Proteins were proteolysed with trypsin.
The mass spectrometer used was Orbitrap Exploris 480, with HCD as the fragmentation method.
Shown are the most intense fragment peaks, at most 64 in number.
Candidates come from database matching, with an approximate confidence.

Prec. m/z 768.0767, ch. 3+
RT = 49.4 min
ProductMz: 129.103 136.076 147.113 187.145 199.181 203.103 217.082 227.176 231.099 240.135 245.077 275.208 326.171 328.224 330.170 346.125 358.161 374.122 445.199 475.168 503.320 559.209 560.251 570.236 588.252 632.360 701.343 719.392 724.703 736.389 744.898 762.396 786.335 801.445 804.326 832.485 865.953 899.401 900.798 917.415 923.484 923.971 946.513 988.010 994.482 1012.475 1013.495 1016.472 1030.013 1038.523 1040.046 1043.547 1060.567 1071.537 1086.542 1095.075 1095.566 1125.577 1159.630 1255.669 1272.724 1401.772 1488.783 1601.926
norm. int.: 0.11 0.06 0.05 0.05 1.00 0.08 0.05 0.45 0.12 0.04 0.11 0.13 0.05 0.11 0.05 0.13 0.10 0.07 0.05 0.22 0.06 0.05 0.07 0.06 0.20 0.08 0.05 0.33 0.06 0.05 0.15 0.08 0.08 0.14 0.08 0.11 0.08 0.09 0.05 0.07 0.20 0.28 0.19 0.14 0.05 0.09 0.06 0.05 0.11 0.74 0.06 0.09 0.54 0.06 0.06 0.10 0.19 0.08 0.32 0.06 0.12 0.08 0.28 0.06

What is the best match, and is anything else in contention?
ILTEDEISELVNNLSEEVKK (99%)

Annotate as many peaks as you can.
  199.181 a2
  1038.523 y18++
  1060.567 y9
  227.176 b2
  719.392 y6
  1159.630 y10
  1488.783 y13
  475.168 int. TEDE
  923.484 y16++
  946.513 y8
  744.898 y13++
  988.010 y17++
  801.445 y14++
  346.125 int. TED
  275.208 y2
  1272.724 y11
  231.099 int. TE
  129.103 y1-H2O
  245.077 int. ED
  832.485 y7
  328.224 b3
  1030.013 y18-NH3++
  358.161 int. DEI
  1095.075 y19++
  1043.547 y9-NH3
  1012.475 b9-H2O
  1401.772 y12
  865.953 y15++
  762.396 precursor-NH3+++
  632.360 y5
  203.103 int. TE-CO
  1125.577 b10-H2O
  374.122 int. EDE
  503.320 y4
  1255.669 y11-NH3
  1086.542 y19-NH3++
  217.082 int. SE
  701.343 b6
  736.389 y13-NH3++
  147.113 y1

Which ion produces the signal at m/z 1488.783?
The ion observed at m/z 1488.783 is y13. It represents the last 13 residues (SELVNNLSEEVKK), charge 1+.

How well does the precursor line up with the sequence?
The mass error is +5.7 ppm, as the calculated m/z is 768.0723.